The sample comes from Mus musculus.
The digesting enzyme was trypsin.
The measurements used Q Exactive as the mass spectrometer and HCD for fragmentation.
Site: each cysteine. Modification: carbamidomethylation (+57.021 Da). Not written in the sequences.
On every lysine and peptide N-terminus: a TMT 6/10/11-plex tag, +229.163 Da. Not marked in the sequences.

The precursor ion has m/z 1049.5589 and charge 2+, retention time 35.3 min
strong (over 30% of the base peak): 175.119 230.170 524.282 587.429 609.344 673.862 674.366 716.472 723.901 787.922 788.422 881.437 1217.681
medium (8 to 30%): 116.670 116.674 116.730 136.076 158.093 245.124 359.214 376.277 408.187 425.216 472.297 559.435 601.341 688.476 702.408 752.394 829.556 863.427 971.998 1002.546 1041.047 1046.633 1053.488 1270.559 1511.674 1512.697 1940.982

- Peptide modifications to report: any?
  None.

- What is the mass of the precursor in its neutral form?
  Evaluating 2 × (m/z − 1.00728) gives 2097.103 Da.

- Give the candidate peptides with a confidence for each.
  * KEISEGDEVEVYSR, 0.99

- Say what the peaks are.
  136.076 immonium Y, 158.093 y1-NH3, 175.119 y1, 230.170 intact tag, 245.124 y2-NH3, 408.187 y3-NH3, 425.216 y3, 524.282 y4, 559.435 a1, 587.429 b1, 609.344 b7 2+, 673.862 b8 2+, 674.366 b8 2+ M+1, 688.476 a2, 716.472 b2, 752.394 y6, 787.922 b10 2+, 829.556 b3, 863.427 y7-H2O, 881.437 y7, 1041.047 precursor-NH3 2+, 1053.488 y9, 1217.681 b7

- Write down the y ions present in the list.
  y1, y3, y4, y6, y7 and y9.

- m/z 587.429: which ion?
  mz=587.429; ion=b1; description=the first residue (K), charge 1+

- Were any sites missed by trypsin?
  Yes, 1: after K1.

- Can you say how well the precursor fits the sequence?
  The calculated value is m/z 1049.5571, and the resulting error is +1.8 ppm.